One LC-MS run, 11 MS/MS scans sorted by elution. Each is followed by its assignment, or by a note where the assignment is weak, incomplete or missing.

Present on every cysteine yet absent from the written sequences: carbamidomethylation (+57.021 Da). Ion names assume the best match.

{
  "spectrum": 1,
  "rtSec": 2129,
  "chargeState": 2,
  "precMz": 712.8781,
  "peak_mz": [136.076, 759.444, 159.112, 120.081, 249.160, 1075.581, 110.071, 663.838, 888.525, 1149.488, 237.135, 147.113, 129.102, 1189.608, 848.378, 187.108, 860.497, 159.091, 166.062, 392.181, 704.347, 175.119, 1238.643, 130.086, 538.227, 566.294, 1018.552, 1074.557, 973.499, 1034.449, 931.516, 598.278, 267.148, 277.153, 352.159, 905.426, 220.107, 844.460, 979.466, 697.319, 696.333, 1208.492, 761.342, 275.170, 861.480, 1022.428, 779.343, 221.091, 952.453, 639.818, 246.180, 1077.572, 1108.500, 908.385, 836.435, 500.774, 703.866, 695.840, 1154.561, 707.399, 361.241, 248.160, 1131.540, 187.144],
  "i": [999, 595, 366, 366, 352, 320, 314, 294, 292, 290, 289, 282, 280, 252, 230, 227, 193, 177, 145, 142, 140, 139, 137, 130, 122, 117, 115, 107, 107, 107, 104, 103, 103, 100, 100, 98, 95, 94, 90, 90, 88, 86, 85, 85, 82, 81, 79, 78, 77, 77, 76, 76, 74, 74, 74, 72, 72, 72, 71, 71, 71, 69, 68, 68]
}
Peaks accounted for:
mz,ion
147.113,y1+
248.160,y2+
361.241,y3+
759.444,y7+
860.497,y8+
931.516,y9+
1018.552,y10+
1075.581,y11+
1238.643,y12+
187.108,b2+
129.102,y1-H2O+
130.086,y1-NH3+
500.774,y10-H2O++
159.112,a2+
703.866,prec-H2O++
136.076,immonium Y
Candidates, best first:
1) SVYGSATPGMIITK | high
Mods: none | Calculated mass: 1423.7381 Da | Bond coverage: 9 of 13 | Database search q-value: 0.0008 | Neutral mass: 1423.742 Da | Termini: one end was not made by the enzyme | Order taken from the database: S1-V2, P8-I11

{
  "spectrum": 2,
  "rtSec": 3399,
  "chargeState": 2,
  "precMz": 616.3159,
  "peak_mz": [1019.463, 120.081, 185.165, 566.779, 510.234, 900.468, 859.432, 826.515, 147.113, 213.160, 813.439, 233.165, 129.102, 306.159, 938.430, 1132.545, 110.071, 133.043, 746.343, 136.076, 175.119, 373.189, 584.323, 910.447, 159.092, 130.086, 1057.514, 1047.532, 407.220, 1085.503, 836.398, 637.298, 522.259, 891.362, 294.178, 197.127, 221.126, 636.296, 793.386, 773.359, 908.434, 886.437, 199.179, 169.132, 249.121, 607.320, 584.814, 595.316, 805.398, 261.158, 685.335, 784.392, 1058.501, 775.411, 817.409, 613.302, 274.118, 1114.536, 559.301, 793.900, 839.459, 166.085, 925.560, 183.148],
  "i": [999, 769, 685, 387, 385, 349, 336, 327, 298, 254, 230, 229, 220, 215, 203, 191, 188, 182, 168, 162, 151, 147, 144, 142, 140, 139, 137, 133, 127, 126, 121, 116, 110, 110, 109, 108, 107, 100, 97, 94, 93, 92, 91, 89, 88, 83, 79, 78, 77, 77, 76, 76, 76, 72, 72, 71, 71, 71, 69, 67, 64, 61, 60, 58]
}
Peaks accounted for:
mz,ion
147.113,y1+
294.178,y2+
595.316,y5+
746.343,y6+
859.432,y7+
1019.463,y8+
510.234,y8++
1132.545,y9+
566.779,y9++
213.160,b2+
373.189,b3+
637.298,b5+
938.430,b8+
1085.503,b9+
129.102,y1-H2O+
130.086,y1-NH3+
1114.536,y9-H2O+
773.359,b7-H2O+
185.165,a2+
910.447,a8+
1057.514,a9+
120.081,immonium F
133.043,immonium C(cam)
Candidates, best first:
1) VLCIEPGFFK + a sodium ion in place of a proton (+21.982 Da) (site open) | fairly high
Neutral mass: 1230.617 Da

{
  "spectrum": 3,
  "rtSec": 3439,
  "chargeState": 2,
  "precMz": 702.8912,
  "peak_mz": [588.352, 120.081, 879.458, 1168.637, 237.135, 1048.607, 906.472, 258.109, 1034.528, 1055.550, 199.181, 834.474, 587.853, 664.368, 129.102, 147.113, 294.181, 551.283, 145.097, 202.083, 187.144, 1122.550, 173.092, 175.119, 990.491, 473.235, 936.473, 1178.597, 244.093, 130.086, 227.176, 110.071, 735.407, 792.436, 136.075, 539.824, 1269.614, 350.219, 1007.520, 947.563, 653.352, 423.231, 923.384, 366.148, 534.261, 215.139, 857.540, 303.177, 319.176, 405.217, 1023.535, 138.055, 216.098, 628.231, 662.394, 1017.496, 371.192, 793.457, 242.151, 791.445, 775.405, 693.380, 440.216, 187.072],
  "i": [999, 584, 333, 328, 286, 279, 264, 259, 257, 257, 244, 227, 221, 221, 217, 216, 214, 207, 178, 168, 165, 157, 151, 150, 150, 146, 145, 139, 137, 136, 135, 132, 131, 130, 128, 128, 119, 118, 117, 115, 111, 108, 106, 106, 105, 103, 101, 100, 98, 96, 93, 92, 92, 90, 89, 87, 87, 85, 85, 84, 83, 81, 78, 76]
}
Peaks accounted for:
mz,ion
147.113,y1+
294.181,y2+
735.407,y6+
834.474,y7+
947.563,y8+
1048.607,y9+
129.102,y1-H2O+
130.086,y1-NH3+
440.216,b4-H2O+
653.352,b6-NH3+
1023.535,b9-NH3+
371.192,int(EIQ)
120.081,immonium F
Candidates, best first:
1) LN[+0.9840]QTLVEIQAFK | high
Mods: deamidation on N2 | Calculated mass: 1403.7660 Da | Bond coverage: 6 of 11 | Neutral mass: 1403.768 Da | Order taken from the database: L1-Q3, E7-A10

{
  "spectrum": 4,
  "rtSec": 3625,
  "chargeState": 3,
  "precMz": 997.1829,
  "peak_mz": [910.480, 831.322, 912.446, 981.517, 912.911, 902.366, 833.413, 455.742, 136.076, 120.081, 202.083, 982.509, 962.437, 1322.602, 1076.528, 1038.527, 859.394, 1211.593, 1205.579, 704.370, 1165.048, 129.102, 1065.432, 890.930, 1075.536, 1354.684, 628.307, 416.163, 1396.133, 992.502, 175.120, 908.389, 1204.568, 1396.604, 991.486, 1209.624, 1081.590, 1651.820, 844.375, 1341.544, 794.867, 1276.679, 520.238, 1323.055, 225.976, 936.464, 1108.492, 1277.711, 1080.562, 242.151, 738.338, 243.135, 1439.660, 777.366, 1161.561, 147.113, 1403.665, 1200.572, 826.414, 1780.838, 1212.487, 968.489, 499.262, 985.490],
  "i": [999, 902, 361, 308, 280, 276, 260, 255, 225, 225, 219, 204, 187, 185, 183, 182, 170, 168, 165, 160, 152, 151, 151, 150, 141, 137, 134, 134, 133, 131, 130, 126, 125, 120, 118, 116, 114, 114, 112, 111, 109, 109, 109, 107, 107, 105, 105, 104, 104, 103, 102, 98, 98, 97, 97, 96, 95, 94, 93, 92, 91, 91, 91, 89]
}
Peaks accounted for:
mz,ion
175.120,y1+
910.480,y8+
455.742,y8++
981.517,y9+
1080.562,y10+
1209.624,y11+
242.151,b3+
499.262,b5+
628.307,b6+
704.370,b13++
833.413,b15++
Candidates, best first:
1) AAVAWEPNKPLVMEEIEVAPPQANEVR picked at isotope +2 | medium
2) AAVAWEPN[+0.9840]KPLVMEEIEVAPPQANEVR picked at isotope +1 | very low
The extra dalton could be deamidation or an isotope peak.
Neutral mass: 2988.527 Da (M+2 peak)

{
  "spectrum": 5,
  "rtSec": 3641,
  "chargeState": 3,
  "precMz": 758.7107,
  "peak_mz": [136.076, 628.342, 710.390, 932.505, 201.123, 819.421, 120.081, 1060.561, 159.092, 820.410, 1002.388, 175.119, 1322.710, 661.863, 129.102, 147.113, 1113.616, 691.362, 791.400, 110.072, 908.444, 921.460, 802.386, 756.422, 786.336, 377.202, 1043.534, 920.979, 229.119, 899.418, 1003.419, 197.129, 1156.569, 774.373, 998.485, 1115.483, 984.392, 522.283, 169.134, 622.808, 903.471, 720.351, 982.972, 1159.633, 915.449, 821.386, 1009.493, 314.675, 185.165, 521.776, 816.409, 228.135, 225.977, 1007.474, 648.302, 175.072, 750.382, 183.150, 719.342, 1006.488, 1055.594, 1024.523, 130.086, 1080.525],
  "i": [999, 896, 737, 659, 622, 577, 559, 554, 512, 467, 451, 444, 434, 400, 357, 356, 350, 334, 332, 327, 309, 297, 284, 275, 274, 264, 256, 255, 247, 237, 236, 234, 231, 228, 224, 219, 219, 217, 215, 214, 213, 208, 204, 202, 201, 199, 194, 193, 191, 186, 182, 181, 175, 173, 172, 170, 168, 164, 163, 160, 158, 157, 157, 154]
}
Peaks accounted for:
mz,ion
147.113,y1+
377.202,y3+
691.362,y6+
819.421,y7+
932.505,y8+
1060.561,y9+
1159.633,y10+
1115.483,b11+
129.102,y1-H2O+
130.086,y1-NH3+
802.386,y7-NH3+
1043.534,y9-NH3+
521.776,y9-H2O++
628.342,y11-NH3++
908.444,y17-NH3++
984.392,b10-H2O+
Candidates, best first:
1) N[+0.9840]TPQSDGTAELVQLQNSLTEK | fairly high
Mods: deamidation on N1 | Calculated mass: 2273.1023 Da | Bond coverage: 7 of 20 | Neutral mass: 2273.110 Da | Order taken from the database: N1-L11, N16-L18, T19-E20

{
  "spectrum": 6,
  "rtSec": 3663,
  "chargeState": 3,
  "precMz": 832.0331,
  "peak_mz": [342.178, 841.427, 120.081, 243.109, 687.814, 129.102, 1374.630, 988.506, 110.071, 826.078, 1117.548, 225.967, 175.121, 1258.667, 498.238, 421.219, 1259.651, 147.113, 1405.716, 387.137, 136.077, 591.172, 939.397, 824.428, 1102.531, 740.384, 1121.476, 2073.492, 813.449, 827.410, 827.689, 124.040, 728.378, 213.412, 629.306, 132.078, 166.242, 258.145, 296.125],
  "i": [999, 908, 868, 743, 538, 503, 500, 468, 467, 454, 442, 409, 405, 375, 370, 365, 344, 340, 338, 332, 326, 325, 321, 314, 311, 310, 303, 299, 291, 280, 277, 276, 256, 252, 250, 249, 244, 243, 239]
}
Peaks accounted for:
mz,ion
147.113,y1+
498.238,y4+
841.427,y7+
421.219,y7++
988.506,y8+
1117.548,y9+
1374.630,y11+
687.814,y11++
243.109,b2+
342.178,b3+
129.102,y1-H2O+
120.081,immonium F
136.077,immonium Y
Candidates, best first:
1) NQVYGGNSN[+0.9840]GQPCEFPFVFM[+15.9949]GK | medium
2) NQVYGGN[+0.9840]SNGQPCEFPFVFM[+15.9949]GK | very low
Neutral mass: 2493.077 Da

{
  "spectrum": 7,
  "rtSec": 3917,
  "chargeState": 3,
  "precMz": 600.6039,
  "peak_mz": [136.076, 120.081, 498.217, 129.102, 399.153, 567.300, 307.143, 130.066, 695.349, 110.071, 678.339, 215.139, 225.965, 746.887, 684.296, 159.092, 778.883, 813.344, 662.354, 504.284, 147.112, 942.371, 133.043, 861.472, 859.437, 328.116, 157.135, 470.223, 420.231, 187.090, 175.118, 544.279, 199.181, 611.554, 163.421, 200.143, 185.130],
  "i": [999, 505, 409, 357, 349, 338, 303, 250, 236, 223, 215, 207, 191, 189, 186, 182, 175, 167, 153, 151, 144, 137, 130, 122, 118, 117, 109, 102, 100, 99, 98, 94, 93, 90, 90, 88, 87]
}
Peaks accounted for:
mz,ion
147.112,y1+
307.143,y2+
420.231,y3+
567.300,y4+
695.349,y5+
328.116,b3+
399.153,b4+
498.217,b5+
684.296,b6+
813.344,b7+
942.371,b8+
129.102,y1-H2O+
678.339,y5-NH3+
470.223,a5+
120.081,immonium F
133.043,immonium C(cam)
136.076,immonium Y
159.092,immonium W
Candidates, best first:
1) DPDAVWEEYQFLCK | high
Mods: only the fixed ones | Calculated mass: 1798.7872 Da | Bond coverage: 11 of 13 | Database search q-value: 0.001 | Neutral mass: 1798.790 Da | Order taken from the database: D1-D3

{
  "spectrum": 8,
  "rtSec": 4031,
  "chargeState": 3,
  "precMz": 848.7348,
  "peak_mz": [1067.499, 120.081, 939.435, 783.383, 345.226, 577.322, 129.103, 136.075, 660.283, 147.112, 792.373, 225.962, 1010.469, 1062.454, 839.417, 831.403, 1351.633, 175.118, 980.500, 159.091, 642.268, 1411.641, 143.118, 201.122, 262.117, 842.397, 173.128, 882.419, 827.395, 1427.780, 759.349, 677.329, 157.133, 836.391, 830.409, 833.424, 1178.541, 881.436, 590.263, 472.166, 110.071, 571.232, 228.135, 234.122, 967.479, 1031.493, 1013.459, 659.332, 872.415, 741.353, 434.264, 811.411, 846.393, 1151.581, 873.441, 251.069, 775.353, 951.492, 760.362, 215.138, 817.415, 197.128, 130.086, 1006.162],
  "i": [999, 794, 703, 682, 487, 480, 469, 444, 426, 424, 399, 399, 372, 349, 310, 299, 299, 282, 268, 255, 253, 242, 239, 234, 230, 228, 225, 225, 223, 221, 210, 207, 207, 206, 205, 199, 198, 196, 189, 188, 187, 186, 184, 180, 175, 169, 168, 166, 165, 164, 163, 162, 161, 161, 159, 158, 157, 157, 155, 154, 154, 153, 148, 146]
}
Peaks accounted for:
mz,ion
147.112,y1+
434.264,y4+
792.373,y7+
939.435,y8+
1010.469,y9+
1067.499,y10+
1411.641,y13+
836.391,y15++
660.283,b7+
759.349,b8+
129.103,y1-H2O+
130.086,y1-NH3+
659.332,y6-H2O+
775.353,y7-NH3+
1178.541,y11-NH3+
472.166,b5-H2O+
571.232,b6-H2O+
642.268,b7-H2O+
741.353,b8-H2O+
842.397,prec-H2O+++
120.081,immonium F
Candidates, best first:
1) SDGTEVAVLLM[+15.9949]DTQGAFDDQSTVK picked at isotope +1 | fairly high
Mods: oxidation on M11 | Calculated mass: 2542.1745 Da | Bond coverage: 10 of 23 | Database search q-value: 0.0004 | Neutral mass: 2543.183 Da (M+1 peak) | Order taken from the database: S1-A7, L10-M11, D12-Q14, D18-Q20, S21-V23

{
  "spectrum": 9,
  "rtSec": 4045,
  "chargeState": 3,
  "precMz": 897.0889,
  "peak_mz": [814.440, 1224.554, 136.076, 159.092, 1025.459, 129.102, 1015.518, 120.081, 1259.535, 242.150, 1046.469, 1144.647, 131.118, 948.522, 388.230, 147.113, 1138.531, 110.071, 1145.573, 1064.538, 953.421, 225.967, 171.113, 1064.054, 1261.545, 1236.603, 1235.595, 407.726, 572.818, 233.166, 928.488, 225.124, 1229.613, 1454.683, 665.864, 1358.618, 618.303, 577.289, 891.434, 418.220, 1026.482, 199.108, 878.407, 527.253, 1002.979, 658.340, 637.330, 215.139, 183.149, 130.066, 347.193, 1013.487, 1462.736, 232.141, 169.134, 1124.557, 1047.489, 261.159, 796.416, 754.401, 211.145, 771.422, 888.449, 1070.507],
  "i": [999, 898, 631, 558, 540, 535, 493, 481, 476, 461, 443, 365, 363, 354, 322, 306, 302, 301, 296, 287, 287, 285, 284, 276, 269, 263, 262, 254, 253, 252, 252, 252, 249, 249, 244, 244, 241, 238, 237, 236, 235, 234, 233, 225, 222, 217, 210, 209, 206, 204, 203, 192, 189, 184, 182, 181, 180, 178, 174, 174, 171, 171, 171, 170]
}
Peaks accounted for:
mz,ion
147.113,y1+
577.289,y5+
1025.459,y8+
1235.595,y10+
618.303,y10++
953.421,y16++
1046.469,y18++
1224.554,y22++
242.150,b2+
129.102,y1-H2O+
225.124,b2-NH3+
120.081,immonium F
136.076,immonium Y
159.092,immonium W
1236.603,y10+ isotope
Candidates, best first:
1) LQGDALSVGGYEQNPIFWDEVSDK with a sodium ion in place of a proton (+21.982 Da) (unlocalised) | low
Neutral mass: 2688.245 Da

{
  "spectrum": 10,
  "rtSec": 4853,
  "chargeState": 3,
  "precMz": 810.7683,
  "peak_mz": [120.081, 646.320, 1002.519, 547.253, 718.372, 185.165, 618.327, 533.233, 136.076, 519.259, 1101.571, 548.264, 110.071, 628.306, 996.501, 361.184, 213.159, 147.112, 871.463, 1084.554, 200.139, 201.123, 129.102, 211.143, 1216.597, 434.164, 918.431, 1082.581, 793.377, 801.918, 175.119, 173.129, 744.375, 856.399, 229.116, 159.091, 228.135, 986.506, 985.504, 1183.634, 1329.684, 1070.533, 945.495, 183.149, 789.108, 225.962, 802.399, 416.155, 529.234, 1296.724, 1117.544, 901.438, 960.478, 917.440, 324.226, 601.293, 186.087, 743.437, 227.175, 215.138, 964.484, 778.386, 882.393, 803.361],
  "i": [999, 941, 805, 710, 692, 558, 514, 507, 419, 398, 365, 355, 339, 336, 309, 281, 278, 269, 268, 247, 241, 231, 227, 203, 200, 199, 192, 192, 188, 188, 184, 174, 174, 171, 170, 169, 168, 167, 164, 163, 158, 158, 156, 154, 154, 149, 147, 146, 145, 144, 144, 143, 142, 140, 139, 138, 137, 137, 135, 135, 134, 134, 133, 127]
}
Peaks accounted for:
mz,ion
147.112,y1+
548.264,y6+
718.372,y8+
945.495,y10+
1002.519,y11+
213.159,b2+
744.375,b7+
918.431,b9+
1216.597,b12+
1329.684,b13+
129.102,y1-H2O+
200.139,y2-H2O+
201.123,y2-NH3+
1084.554,b11-H2O+
185.165,a2+
228.135,int(GIG)
Candidates, best first:
1) LVSTDLDSSLANLVGNLGIGN[+0.9840]GTAK | fairly high
Mods: deamidation on N21 | Calculated mass: 2429.2649 Da | Bond coverage: 10 of 24 | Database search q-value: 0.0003 | Neutral mass: 2429.283 Da | Order taken from the database: L1-V2, S3-D7, L10-N12, N16-L17, G18-I19, G20-A24

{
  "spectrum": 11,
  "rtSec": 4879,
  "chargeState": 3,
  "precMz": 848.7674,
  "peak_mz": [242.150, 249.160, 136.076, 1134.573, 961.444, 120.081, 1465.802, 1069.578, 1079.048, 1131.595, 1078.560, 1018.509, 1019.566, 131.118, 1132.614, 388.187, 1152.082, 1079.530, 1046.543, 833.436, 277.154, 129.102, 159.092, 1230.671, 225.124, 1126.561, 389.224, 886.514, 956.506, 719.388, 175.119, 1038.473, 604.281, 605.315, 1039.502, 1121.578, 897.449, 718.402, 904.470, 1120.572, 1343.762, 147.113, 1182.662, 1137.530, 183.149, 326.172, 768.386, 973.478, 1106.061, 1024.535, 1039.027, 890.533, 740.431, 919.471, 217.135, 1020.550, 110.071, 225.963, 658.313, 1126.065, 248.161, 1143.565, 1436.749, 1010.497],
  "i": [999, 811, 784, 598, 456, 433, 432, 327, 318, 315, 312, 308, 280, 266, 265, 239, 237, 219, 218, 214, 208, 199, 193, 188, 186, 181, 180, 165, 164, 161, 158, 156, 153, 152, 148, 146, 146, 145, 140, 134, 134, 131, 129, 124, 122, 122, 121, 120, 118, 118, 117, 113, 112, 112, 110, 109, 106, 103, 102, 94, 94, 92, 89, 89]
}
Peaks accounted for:
mz,ion
147.113,y1+
248.161,y2+
740.431,y6+
956.506,y8+
1069.578,y9+
1182.662,y10+
1465.802,y12+
973.478,y16++
1078.560,y18++
1152.082,y19++
768.386,y19+++
242.150,b2+
389.224,b3+
129.102,y1-H2O+
833.436,y14-H2O++
1046.543,y18-CH4SO++
1143.565,y19-NH3++
225.124,b2-NH3+
326.172,int(PID)
110.071,immonium H
120.081,immonium F
159.092,immonium W
Candidates, best first:
1) IQFPIDM[+15.9949]SMPWILTDHILETK | very low
2) IQFPIDMSM[+15.9949]PWILTDHILETK | very low
The site of the modification is ambiguous.
Neutral mass: 2543.280 Da

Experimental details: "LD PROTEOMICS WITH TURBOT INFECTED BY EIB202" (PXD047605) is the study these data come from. The sample was obtained from Scophthalmus maximus. Recorded for this sample: material: liver lipid droplets; time: 48 hours post-injection; treatment: PBS injection (control). The protease here was trypsin. The peptide ions were fragmented by HCD; the mass spectrometer was Q Exactive HF.